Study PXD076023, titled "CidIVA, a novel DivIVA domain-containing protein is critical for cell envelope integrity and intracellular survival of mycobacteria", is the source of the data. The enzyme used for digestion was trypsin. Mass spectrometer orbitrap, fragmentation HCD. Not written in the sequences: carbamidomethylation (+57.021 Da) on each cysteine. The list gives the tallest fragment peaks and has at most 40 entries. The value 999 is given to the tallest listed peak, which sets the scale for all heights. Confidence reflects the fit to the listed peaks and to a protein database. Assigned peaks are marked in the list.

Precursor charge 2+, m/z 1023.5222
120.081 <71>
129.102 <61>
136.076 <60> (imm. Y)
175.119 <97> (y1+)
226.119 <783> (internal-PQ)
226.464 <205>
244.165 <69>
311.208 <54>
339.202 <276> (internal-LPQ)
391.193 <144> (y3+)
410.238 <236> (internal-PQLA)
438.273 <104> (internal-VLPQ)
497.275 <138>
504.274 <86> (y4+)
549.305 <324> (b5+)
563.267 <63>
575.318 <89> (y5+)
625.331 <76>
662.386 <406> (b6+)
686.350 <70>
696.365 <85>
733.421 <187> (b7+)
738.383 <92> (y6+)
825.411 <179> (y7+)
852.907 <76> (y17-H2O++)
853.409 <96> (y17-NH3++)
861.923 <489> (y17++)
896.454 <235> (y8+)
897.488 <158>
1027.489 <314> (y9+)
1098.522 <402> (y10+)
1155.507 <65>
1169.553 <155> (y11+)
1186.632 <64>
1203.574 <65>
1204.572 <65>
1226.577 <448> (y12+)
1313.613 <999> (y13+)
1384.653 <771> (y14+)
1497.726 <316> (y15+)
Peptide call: (pyro)-QVLPQLASGAAMASYALSER
P(correct): 0.99
Lower-ranked matches: none found
Modifications: cyclisation to pyroglutamate on the N-terminus; Formula: C89H144N24O29S; Calculated monoisotopic mass: 2045.0252 Da; Precursor mass error: +2.3 ppm; Explained intensity: 85%; Backbone bonds with an ion: 15 of 19; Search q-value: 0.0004